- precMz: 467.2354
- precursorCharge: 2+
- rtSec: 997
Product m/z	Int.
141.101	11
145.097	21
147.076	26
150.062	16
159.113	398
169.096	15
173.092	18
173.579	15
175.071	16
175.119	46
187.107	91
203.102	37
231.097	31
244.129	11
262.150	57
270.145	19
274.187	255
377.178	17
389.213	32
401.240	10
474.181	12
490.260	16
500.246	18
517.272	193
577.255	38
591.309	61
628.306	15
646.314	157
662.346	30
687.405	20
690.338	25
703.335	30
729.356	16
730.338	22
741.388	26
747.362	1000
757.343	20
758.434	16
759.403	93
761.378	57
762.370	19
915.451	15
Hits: {"SVTEQDVR": "99%"}
Elemental formula: C37H64N12O16
Calculated monoisotopic mass: 932.4563 Da
Intensity explained: 77%
Source protein: Phosphoenolpyruvate carboxykinase [GTP] (pckG, A0A6N2S620)
Residues: 2-9
Taxon: Schaalia odontolytica
Measured neutral mass: 932.456 Da
Identified fragments:
y6+	747.362
a2+	159.113
y2+	274.187
y4+	517.272
y5+	646.314
b2+	187.107
y1+	175.119
internal TE-CO	203.102
y3+	389.213
internal TE	231.097
y6-NH3+	730.338
b3-H2O+	270.145
y4-NH3+	500.246
y6-H2O+	729.356
y5-H2O+	628.306
b2-H2O+	169.096
internal TEQD	474.181

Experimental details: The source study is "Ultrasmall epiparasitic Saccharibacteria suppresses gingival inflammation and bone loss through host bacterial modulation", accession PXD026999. This one is from Schaalia odontolytica. Conditions of this sample: material: cell wall; medium: brain heart infusion (BHI) broth; time: 24 h growth; extract: mutanolysin-released cell wall proteins. Protein digestion was performed with trypsin. Acquired on Orbitrap Fusion.